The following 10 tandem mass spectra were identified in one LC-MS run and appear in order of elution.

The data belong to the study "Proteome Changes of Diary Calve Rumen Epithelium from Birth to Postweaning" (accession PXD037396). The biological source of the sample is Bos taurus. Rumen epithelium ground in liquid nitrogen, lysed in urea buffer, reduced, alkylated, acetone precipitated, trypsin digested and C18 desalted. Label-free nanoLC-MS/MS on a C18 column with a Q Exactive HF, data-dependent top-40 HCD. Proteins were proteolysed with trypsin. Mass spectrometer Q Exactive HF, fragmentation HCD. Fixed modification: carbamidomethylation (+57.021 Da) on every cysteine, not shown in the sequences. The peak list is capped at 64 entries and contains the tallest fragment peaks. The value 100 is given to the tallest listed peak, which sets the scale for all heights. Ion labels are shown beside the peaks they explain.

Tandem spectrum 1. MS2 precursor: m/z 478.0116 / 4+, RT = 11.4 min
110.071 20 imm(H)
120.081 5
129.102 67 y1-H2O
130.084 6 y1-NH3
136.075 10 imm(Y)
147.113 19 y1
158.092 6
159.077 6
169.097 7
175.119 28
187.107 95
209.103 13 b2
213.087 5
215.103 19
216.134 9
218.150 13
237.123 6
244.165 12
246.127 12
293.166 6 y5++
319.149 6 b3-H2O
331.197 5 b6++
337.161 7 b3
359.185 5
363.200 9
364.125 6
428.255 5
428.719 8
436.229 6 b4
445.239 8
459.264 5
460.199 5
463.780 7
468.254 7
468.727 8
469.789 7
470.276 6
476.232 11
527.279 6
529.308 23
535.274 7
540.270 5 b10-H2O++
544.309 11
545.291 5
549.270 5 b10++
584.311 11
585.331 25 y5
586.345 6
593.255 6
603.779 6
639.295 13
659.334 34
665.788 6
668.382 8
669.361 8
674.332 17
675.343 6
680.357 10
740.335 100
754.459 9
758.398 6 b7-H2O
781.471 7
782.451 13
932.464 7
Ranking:
1. HAQVKPDGTYVKPLNNK (confidence 90%)
Formula: C85H137N25O25
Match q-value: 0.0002
Protein: Peroxisomal acyl-coenzyme A oxidase 1 (ACOX1, Q3SZP5)

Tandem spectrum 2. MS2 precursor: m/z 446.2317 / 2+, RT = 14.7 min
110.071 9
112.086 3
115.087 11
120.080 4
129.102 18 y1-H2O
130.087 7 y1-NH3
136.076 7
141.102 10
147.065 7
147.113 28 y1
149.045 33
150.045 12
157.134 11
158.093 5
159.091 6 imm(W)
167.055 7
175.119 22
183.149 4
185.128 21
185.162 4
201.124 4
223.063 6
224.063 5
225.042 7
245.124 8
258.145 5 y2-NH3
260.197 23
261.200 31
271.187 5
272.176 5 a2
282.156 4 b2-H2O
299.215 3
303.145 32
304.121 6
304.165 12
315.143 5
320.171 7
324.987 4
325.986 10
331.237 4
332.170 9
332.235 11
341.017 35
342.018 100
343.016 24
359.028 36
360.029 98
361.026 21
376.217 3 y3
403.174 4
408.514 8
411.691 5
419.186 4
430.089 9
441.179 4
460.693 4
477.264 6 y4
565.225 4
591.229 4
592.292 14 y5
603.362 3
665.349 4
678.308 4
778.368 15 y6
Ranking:
1. IWDTTQK (confidence 90%)
Formula: C40H62N10O13
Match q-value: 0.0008
Protein: WD repeat-containing protein 1 (WDR1, Q2KJH4)

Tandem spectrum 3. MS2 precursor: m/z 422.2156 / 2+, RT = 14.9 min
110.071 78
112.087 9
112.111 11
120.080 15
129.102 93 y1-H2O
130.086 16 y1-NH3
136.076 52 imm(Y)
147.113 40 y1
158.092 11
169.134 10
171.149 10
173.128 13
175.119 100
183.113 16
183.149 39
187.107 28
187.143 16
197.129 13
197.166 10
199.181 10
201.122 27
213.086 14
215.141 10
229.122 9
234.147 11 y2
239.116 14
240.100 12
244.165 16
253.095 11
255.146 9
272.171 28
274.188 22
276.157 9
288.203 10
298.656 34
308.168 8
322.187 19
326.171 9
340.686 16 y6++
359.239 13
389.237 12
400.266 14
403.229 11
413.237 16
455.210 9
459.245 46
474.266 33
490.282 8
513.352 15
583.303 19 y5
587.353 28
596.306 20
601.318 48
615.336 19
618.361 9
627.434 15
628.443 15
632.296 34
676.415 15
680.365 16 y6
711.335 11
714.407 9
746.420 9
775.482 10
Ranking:
1. YPSYVSK (confidence 90%)
Formula: C40H58N8O12
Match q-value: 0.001
Protein: Biphenyl hydrolase like (BPHL, F1MFG7)

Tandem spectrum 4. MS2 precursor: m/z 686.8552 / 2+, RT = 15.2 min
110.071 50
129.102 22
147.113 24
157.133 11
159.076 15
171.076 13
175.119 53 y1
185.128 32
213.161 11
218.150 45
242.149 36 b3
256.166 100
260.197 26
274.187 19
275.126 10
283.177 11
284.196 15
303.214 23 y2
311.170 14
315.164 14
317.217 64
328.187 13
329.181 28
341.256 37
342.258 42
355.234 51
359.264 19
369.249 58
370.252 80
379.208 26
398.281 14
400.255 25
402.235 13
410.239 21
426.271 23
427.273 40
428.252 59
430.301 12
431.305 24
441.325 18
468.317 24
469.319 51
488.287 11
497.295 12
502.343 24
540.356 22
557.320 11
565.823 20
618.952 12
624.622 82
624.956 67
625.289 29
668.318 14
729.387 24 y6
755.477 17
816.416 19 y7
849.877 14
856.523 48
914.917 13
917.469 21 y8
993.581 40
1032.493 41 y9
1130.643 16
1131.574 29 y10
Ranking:
1. GAIVDTSPDVDKR (confidence 90%)
Formula: C57H97N17O22
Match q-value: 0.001
Protein: Dehydrogenase/reductase SDR family member 7B (DHRS7B, Q3T0R4)

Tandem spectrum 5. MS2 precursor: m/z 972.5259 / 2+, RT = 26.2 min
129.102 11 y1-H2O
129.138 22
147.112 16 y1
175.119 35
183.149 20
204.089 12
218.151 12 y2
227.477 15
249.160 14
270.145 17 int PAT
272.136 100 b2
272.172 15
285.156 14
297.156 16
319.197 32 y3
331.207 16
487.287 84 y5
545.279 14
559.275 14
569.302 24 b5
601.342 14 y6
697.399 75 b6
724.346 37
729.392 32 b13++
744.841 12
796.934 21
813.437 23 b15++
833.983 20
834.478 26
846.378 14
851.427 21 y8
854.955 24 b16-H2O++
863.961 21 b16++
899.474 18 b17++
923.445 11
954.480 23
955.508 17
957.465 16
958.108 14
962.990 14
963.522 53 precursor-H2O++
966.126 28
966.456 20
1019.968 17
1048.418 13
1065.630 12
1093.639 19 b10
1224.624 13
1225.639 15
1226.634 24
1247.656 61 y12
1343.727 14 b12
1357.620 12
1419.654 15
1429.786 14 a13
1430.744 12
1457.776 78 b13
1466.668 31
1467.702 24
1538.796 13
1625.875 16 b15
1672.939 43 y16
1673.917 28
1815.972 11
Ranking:
1. RDPSLKPLSVSYNPATAK (confidence 99%)
Formula: C86H142N24O27
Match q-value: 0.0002

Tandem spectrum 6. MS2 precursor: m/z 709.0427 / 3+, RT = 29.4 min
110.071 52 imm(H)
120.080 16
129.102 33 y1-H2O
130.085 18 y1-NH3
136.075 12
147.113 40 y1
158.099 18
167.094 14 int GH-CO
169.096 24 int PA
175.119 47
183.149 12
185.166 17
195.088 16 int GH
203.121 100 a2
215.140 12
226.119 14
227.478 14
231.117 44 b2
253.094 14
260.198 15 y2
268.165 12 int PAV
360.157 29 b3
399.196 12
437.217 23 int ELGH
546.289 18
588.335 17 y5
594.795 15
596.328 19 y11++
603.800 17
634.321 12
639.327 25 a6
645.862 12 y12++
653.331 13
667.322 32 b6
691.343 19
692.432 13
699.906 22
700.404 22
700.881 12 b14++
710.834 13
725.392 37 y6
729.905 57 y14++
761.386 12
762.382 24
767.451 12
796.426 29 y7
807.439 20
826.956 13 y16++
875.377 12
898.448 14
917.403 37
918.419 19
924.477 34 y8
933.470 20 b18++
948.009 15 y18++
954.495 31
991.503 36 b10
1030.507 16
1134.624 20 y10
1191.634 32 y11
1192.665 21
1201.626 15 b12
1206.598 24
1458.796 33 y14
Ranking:
1. MVELGHPAVGPIQAHQEALK (confidence 99%)
Formula: C94H153N27O27S
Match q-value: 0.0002
Protein: Envoplakin (EVPL, E1B9N6)

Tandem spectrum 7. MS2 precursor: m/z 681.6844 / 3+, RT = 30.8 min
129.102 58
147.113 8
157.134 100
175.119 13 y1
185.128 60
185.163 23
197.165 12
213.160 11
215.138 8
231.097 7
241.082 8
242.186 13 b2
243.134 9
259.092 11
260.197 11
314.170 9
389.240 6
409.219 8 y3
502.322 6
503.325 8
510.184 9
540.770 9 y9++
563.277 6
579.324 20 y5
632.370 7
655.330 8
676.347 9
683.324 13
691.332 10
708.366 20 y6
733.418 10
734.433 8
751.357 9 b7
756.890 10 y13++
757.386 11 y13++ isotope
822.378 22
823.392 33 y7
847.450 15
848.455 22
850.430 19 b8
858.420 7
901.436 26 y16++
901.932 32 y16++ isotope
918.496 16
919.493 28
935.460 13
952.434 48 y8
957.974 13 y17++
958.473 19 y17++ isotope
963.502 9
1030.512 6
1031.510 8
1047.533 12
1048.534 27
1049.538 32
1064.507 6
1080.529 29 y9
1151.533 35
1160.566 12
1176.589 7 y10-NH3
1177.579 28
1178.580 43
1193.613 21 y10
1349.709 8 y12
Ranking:
1. KLSSDYGVLKEDEGIAYR (confidence 99%)
Formula: C90H143N23O31
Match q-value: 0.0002
Protein: Peroxiredoxin-2 (PRDX2, Q9BGI3)

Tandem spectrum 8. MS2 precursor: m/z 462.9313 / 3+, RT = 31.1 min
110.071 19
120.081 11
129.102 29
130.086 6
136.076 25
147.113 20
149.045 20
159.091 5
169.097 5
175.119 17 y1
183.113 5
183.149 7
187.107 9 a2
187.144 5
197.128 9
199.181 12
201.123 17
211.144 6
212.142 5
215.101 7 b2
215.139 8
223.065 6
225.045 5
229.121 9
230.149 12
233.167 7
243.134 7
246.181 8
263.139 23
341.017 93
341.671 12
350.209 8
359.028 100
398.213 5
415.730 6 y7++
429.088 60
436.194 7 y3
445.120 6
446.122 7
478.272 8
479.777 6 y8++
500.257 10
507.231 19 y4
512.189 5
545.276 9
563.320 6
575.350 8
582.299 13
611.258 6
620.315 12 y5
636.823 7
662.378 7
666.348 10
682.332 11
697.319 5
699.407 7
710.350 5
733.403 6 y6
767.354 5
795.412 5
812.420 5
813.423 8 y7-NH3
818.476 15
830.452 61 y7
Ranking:
1. VDLTKPLIATCR (confidence 99%)
Formula: C60H107N17O18S
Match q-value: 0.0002
Protein: Thiosulfate sulfurtransferase (TST, P00586)

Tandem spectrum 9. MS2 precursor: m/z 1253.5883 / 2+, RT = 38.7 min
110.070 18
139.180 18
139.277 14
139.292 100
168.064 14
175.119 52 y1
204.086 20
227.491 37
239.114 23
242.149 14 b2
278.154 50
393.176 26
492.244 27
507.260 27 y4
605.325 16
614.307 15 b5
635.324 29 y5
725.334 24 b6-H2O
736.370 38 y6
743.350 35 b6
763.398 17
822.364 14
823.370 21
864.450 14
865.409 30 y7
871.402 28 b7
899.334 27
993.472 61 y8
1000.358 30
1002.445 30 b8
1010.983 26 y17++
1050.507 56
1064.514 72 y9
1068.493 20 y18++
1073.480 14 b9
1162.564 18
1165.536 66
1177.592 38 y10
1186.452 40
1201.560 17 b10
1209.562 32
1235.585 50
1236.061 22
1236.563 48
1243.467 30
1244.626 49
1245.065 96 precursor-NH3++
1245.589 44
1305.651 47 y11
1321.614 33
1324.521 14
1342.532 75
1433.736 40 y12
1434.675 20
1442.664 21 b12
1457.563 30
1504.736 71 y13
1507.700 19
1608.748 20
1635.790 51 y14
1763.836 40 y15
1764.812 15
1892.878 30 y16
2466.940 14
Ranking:
1. LQEDKEQMAQQLAQETQGFQR (confidence 90%)
Formula: C104H168N32O38S
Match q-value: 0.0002
Protein: Plectin (PLEC, A0A3Q1MRS3)

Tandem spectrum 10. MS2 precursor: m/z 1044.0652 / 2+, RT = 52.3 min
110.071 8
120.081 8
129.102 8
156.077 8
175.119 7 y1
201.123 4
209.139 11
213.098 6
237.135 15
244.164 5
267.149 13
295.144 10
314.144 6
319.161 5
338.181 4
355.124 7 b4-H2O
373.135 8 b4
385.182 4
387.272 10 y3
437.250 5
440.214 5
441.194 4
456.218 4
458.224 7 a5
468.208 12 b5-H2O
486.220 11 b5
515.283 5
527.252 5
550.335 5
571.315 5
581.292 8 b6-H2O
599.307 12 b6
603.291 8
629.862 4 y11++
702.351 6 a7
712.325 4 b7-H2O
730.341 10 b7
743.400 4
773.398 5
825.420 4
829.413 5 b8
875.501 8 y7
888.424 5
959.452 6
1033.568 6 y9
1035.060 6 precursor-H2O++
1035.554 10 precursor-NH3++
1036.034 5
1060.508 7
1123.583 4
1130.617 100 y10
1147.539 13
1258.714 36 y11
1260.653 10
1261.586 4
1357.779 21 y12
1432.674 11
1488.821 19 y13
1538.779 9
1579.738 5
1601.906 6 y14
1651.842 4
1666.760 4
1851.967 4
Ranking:
1. EGADLLMVKPGTPYLDIVR (confidence 99%)
Formula: C94H155N23O28S
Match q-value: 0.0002
Protein: Delta-aminolevulinic acid dehydratase (ALAD, Q58DK5)